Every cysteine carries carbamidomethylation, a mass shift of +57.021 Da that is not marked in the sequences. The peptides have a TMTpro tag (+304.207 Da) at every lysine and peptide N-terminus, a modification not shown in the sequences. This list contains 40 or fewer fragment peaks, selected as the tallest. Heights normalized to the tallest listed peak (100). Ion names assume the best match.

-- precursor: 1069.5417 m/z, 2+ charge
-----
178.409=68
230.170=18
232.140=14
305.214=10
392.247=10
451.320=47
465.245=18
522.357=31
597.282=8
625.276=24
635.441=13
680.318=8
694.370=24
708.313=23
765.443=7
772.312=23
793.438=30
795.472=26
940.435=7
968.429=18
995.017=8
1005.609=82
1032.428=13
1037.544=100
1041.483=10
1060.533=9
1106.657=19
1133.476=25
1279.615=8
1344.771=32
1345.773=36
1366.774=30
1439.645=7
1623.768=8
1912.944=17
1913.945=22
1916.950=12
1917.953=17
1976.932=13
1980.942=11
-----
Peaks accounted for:
| m/z | ion |
|---|---|
| 451.320 | y1 +K |
| 522.357 | y2 +A |
| 635.441 | y3 +I |
| 795.472 | y4 +C |
| 1005.609 | y6 +PI |
| 1106.657 | y7 +T |
| 1366.774 | y9 +PY |
| 465.245 | b1 +C |
| 625.276 | b2 +C |
| 772.312 | b3 +M[Oxidation] |
| 1032.428 | b5 +PY |
| 1133.476 | b6 +T |
| 708.313 | b3-CH4SO |
| 968.429 | b5-CH4SO |
| 1279.615 | b8-CH4SO |
| 1439.645 | b9-CH4SO |
| 1623.768 | b11-CH4SO |
| 597.282 | a2 |
| 1037.544 | p-CH4SO^2 |
| 1060.533 | p-H2O^2 |
| 305.214 | cleaved tag |
Potential peptides:
1. CCM[Oxidation]PYTPICIAK (prob. 0.99)
Theoretical neutral mass: 2137.0689 Da; Error: -0.0 ppm; Bond coverage: 9 of 11; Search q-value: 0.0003; Protein's organism: Homo sapiens; Order not fixed by the main ion series: P4-Y5, P7-I8

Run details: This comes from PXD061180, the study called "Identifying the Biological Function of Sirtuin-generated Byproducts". Source organism: Homo sapiens. Sample conditions: strain: HCT116; material: cell lysate; extract: soluble fraction after 48-58 °C heat gradient; multiplexed treatments: water control, O-acetyl-ADP-ribose, ADP-ribose, nicotinamide, NAD, AMP (1 mM each). Digestion of the proteins employed trypsin. Peptides were fragmented with HCD and the spectra were recorded on Orbitrap Fusion Lumos.